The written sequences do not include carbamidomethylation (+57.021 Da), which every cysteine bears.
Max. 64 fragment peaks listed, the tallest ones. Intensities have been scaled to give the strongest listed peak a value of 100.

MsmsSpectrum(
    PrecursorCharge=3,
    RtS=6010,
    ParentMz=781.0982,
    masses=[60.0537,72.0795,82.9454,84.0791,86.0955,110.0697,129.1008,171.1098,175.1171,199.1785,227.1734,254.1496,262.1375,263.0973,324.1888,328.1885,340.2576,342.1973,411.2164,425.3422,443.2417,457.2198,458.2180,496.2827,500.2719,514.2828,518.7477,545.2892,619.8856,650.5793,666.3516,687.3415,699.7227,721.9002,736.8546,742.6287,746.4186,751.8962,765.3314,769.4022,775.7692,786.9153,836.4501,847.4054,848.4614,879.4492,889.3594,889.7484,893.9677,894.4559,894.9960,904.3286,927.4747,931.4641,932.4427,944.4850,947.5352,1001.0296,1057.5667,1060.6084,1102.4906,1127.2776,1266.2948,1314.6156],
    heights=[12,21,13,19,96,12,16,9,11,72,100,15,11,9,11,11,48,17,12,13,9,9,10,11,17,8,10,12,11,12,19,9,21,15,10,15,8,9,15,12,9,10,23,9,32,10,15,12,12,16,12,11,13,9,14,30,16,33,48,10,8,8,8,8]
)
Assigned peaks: none
Putative IDs: unidentified
Neutral mass: 2340.273 Da

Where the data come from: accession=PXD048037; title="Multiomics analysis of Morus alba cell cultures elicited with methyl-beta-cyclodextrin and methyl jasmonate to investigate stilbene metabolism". Species of origin: Morus alba. The sample: material: suspension culture cells; extract: total protein, phenol extraction, tryptic digest; time: 48 h. Protease for the digest: trypsin. The instrument was 6550 iFunnel Q-TOF LC/MS, and the fragmentation method was CID.